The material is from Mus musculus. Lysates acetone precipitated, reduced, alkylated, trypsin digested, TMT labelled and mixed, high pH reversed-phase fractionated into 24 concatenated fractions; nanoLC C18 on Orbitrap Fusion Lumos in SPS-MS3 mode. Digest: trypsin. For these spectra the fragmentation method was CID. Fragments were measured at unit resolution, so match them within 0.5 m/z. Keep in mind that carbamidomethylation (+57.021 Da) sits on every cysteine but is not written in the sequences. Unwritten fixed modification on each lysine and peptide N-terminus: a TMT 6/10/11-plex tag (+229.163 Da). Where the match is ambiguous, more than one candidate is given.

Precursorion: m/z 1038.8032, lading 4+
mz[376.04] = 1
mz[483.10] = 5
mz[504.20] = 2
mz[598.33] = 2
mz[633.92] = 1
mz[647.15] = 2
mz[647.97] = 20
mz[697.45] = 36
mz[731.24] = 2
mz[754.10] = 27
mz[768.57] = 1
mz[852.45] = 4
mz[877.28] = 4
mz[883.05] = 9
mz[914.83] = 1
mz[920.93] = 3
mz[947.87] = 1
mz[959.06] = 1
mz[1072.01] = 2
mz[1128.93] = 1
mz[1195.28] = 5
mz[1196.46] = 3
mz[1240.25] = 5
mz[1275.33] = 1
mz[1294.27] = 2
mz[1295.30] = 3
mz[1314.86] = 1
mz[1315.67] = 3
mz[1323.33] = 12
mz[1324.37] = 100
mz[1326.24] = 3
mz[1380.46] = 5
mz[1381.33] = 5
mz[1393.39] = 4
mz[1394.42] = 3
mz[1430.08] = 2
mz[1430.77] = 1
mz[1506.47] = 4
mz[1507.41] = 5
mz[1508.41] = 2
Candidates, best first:
- QTYDDIDDVVIPAPIQQVVTGQSGLFTQYNIQK: highly likely
Modified residues: only the fixed ones | Chemical formula: C181[13C]8H297N43[15N]2O59 | Monoisotopic mass: 4151.1832 Da | Precursor error: +0.1 ppm | Bonds covered: 5 of 32 | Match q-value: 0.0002 | Source protein: Lysine-specific demethylase 4B (Kdm4b, Q91VY5) | Protein's organism: Mus musculus | Measured neutral mass: 4151.184 Da
Fragment matches:
mz[376.04] = 1 = unassigned
mz[483.10] = 5 = b6++
mz[504.20] = 2 = unassigned
mz[598.33] = 2 = unassigned
mz[633.92] = 1 = unassigned
mz[647.15] = 2 = unassigned
mz[647.97] = 20 = b9++
mz[697.45] = 36 = b10++
mz[731.24] = 2 = unassigned
mz[754.10] = 27 = b11++
mz[768.57] = 1 = unassigned
mz[852.45] = 4 = unassigned
mz[877.28] = 4 = y5-NH3+
mz[883.05] = 9 = unassigned
mz[914.83] = 1 = unassigned
mz[920.93] = 3 = unassigned
mz[947.87] = 1 = unassigned
mz[959.06] = 1 = unassigned
mz[1072.01] = 2 = unassigned
mz[1128.93] = 1 = unassigned
mz[1195.28] = 5 = b8+
mz[1196.46] = 3 = b8+ isotope
mz[1240.25] = 5 = unassigned
mz[1275.33] = 1 = unassigned
mz[1294.27] = 2 = unassigned
mz[1295.30] = 3 = unassigned
mz[1314.86] = 1 = unassigned
mz[1315.67] = 3 = unassigned
mz[1323.33] = 12 = y22++
mz[1324.37] = 100 = unassigned
mz[1326.24] = 3 = unassigned
mz[1380.46] = 5 = y23++
mz[1381.33] = 5 = unassigned
mz[1393.39] = 4 = b10+
mz[1394.42] = 3 = b10+ isotope
mz[1430.08] = 2 = unassigned
mz[1430.77] = 1 = unassigned
mz[1506.47] = 4 = b11+
mz[1507.41] = 5 = b11+ isotope
mz[1508.41] = 2 = unassigned